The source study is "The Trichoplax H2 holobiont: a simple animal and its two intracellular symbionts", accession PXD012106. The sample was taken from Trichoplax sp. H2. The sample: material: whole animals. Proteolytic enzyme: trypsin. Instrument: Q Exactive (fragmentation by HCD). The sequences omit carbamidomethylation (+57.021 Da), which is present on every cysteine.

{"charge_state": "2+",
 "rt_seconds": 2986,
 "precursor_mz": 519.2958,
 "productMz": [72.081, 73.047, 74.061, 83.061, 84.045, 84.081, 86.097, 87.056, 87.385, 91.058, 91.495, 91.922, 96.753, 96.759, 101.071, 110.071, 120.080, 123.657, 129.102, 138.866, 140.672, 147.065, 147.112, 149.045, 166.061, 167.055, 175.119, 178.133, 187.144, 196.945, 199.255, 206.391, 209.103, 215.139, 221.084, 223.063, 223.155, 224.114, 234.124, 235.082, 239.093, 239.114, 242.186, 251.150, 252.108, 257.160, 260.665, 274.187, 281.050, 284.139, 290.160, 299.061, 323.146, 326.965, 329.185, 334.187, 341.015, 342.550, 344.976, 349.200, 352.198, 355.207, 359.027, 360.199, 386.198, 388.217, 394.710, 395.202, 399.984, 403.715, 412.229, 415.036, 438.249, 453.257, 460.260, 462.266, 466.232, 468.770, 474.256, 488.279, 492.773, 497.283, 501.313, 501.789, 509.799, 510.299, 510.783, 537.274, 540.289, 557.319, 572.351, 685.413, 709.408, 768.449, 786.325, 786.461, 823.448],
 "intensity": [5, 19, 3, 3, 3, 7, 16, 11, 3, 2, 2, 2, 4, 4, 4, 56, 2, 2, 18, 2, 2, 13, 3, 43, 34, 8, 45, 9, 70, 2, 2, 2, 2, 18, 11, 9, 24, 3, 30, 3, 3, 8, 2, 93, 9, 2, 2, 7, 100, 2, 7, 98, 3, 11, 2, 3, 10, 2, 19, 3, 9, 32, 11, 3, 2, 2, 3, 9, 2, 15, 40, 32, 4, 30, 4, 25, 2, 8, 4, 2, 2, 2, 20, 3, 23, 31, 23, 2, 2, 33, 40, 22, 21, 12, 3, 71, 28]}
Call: TLNHANIVR
Match probability: 0.99
Other candidates: none close
Theoretical neutral mass: 1036.5778 Da | Bonds covered: 7 of 8 | Measured neutral mass: 1036.577 Da
Ions assigned:
175.119	y1+
274.187	y2+
501.313	y4+
572.351	y5+
709.408	y6+
355.207	y6++
823.448	y7+
412.229	y7++
468.770	y8++
215.139	b2+
329.185	b3+
466.232	b4+
537.274	b5+
257.160	y2-NH3+
403.715	y7-NH3++
460.260	y8-NH3++
74.061	a1+
187.144	a2+
510.783	precursor-NH3++
323.146	internal NHA
72.081	immonium V
86.097	immonium L/I
87.056	immonium N
110.071	immonium H
Probable second peptide in the scan: LHTKPWVR, charge 2, m/z 518.81; its peaks: b2+ 251.150, b3+ 352.198, y4+ 557.319, y5+ 685.413, y6+ 786.461